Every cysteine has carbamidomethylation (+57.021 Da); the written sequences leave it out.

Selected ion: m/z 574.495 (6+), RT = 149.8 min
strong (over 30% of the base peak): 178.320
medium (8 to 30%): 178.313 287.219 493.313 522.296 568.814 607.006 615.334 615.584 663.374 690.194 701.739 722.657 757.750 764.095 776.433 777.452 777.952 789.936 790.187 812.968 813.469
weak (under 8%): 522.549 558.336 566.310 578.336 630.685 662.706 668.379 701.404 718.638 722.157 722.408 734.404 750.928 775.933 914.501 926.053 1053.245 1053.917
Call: LRGDVKEEPLTEAHILALVDAWPPALLPHLK
Est. probability: 0.65
Lower-ranked matches: LRGDVKEEPLTEAHLLALVDAWPPALLPHLK (0.25)
I/L variants: identical fragment masses.
Neutral mass: 3440.926 Da
Ion assignments (first sequence): y9^2+ 493.313; z14^2+ 777.452; z15^2+ 812.968; z17^2+ 926.053; b18^3+ 662.706; b21^3+ 757.750; c2 287.219; c5 558.336; c16^3+ 607.006; c17^3+ 630.685; c18^3+ 668.379; c19^3+ 701.404; c19^3+ iso1 701.739; z14^2+ iso1 777.952; z15^2+ iso1 813.469

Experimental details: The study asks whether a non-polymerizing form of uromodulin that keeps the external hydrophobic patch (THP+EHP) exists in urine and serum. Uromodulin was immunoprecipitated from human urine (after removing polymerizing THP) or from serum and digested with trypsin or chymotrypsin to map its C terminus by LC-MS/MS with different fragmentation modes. Sample details: organism: Homo sapiens; method: Orbitrap Fusion Lumos, trypsin digest, EThcD. The proteins underwent trypsin digestion. Peptides were fragmented with EThcD.